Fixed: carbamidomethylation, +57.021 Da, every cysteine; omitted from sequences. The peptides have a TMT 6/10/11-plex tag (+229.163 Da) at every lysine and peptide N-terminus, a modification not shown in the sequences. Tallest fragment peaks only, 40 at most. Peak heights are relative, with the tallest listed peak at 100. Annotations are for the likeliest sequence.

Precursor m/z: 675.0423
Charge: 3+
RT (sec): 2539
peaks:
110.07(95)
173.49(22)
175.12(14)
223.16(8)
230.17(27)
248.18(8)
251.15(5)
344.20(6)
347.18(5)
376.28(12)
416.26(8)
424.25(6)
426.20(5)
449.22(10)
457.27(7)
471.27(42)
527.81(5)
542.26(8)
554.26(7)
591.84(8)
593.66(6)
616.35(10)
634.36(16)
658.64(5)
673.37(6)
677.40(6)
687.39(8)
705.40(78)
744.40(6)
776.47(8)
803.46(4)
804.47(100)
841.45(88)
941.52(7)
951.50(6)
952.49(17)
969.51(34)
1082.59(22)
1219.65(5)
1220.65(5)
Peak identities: {"110.07": "Imm-H", "175.12": "y1", "223.16": "int(HI-CO)", "230.17": "whole tag", "251.15": "int(HI)", "416.26": "y3", "426.20": "int(PAQE)", "471.27": "b7++", "527.81": "b8++", "554.26": "int(PAQEQ)", "591.84": "b9++", "616.35": "b4-H2O", "634.36": "b4", "673.37": "y5", "677.40": "a5", "687.39": "b5-H2O", "705.40": "b5", "744.40": "y6", "776.47": "a6", "804.47": "b6", "841.45": "y7", "941.52": "b7", "951.50": "y8-H2O", "952.49": "y8-NH3", "969.51": "y8", "1082.59": "y9", "1219.65": "y10", "1220.65": "y10 isotope"}
ID: TTTTAVHIQPAQEQIR, probability 99%
Modifications: only the fixed ones; Error: -0.5 ppm; Bond coverage: 10 of 15; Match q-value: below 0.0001; Observed mass: 2022.105 Da; Order not shown by the fragments: T1-T4, Q12-E13, Q14-I15

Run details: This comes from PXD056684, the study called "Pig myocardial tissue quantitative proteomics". In terms of species, the sample is from Sus scrofa domesticus. Recorded for this sample: strain: Large White; material: myocardial tissue. Digestion of the proteins employed trypsin. Instrument: Orbitrap Fusion, HCD.